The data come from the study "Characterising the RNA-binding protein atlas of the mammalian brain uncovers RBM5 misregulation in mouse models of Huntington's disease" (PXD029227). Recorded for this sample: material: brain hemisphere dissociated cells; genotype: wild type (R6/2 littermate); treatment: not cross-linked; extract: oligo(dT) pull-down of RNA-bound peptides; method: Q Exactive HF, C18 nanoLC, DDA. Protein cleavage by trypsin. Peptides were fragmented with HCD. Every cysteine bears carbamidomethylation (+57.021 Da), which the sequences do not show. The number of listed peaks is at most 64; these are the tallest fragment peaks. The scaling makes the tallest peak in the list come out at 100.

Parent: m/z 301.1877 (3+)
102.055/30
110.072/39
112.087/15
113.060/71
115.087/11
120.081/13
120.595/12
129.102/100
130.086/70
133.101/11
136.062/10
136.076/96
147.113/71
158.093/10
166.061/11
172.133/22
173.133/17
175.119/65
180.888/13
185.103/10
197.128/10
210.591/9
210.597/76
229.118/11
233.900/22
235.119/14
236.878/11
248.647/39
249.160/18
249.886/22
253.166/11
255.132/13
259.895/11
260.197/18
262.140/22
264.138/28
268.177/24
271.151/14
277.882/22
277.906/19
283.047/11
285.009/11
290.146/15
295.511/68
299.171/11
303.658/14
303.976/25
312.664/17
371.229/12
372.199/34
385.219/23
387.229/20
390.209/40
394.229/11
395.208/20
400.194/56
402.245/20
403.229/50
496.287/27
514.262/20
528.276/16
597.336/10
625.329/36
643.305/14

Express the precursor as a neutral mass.
900.541 Da, from (m/z − 1.00728) × 3.

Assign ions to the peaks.
129.102 (y1-H2O), 147.113 (y1), 130.086 (y1-NH3), 295.511 (prec-NH3 3+), 248.647 (b4-NH3 2+), 625.329 (b5-NH3), 102.055 (immonium E), 496.287 (b4-NH3), 268.177 (b2-NH3), 385.219 (int(RLD)), 514.262 (int(RLDE)), 387.229 (y6 2+), 260.197 (y2), 112.087 (immonium R-NH3), 371.229 (y3-H2O)

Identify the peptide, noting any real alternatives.
1. KRLDELK: 90%